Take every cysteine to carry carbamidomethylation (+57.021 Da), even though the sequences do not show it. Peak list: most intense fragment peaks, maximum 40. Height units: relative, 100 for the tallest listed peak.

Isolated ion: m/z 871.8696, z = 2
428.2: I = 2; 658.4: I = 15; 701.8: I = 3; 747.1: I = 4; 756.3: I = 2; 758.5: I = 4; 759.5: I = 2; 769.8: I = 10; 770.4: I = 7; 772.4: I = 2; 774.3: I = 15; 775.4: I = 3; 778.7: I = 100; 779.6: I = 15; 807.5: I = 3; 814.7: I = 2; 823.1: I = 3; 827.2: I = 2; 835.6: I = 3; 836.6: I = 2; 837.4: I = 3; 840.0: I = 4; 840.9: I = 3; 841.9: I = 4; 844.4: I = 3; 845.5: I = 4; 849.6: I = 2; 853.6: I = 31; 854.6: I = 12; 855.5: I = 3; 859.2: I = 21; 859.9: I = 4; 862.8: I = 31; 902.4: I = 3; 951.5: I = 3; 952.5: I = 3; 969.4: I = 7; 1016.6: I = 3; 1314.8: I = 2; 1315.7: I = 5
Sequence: no confident match

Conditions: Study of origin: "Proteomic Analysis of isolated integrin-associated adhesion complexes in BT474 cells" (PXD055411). Organism(s): Homo sapiens. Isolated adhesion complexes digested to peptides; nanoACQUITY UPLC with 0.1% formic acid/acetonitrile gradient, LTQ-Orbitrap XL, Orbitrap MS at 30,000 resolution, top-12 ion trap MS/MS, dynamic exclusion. Conditions of this sample: strain: BT474; material: isolated integrin-associated adhesion complexes. Fragment m/z values are accurate only to about 0.5.